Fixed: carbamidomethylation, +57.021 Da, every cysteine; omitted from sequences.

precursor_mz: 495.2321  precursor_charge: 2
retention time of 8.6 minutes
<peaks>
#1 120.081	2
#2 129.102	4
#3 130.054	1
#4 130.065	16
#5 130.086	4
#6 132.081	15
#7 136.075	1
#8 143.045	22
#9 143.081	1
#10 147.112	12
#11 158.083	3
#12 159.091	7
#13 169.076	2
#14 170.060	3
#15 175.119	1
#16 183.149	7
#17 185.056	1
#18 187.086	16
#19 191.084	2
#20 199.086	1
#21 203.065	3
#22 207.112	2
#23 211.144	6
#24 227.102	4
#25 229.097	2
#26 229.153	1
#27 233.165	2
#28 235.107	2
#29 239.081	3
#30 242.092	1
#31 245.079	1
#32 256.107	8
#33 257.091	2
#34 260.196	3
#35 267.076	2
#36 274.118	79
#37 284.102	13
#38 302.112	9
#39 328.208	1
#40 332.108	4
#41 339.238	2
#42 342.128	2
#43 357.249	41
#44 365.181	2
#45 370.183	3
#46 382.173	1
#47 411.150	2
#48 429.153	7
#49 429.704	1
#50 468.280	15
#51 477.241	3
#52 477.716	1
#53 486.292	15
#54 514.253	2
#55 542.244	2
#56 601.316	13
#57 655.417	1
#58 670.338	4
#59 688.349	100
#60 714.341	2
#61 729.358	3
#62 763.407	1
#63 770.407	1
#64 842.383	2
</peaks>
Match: DWSDEPIK
Confidence: 0.50
Alternative assignments: DWSDEPLK 0.50
I/L variants: identical fragment masses.
Annotation (best match): y1-H2O at 129.102, y1-NH3 at 130.086, y1 at 147.112, Imm-W at 159.091, internal PI-CO at 183.149, internal SD-H2O at 185.056, internal SD at 203.065, internal PI at 211.144, internal EP at 227.102, internal DE at 245.079, y2 at 260.196, a2 at 274.118, b2-H2O at 284.102, b2 at 302.112, internal SDE at 332.108, y3-H2O at 339.238, internal DEP at 342.128, y3 at 357.249, y4-H2O at 468.280, y4 at 486.292, y5 at 601.316, y6-H2O at 670.338, y6 at 688.349

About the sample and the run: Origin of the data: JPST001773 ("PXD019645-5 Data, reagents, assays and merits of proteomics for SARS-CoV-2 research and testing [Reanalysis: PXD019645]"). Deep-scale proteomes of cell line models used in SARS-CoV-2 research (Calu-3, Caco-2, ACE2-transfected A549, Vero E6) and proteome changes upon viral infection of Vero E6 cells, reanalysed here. Peptides were generated by digestion with trypsin. The data come from Orbitrap Fusion Lumos.